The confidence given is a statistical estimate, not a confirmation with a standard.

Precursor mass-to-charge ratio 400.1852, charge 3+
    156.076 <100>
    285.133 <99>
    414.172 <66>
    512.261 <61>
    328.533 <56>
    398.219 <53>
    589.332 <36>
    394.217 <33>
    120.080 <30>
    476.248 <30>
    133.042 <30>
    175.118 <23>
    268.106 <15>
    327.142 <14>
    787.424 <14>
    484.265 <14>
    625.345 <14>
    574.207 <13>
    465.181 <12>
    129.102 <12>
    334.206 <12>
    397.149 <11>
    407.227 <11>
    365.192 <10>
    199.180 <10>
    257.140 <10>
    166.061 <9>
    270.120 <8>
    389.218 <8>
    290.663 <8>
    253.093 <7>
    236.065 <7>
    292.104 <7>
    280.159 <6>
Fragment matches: 156.076 y1 +H, 270.120 y2 +N, 327.142 y3 +G, 414.172 y4 +S, 574.207 y5 +C(cam), 285.133 b2 +FH, 398.219 b3 +I, 512.261 b4 +N, 625.345 b5 +L, 253.093 y2-NH3, 397.149 y4-NH3, 257.140 a2, 484.265 a4, 365.192 int. HIN, 120.080 Imm-F, 133.042 Imm-C(cam)
Hits:
1. FHINLC(cam)SGNH (prob. 99%)
Modified residues: carbamidomethylation on C6
Precursor mass error: -1.0 ppm
Cleavages seen: 8 of 9
Protein match: Galectin-9 (LGALS9, O00182)
Measured neutral mass: 1197.534 Da
Peptide ends: one end was not made by the enzyme
Residues the ladder does not order: F1-H2

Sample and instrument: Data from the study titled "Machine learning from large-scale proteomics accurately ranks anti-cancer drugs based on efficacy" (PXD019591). The sample comes from Homo sapiens. Recorded for this sample: material: cancer cell line. The proteins were cleaved with trypsin. These spectra were measured on Q Exactive Plus.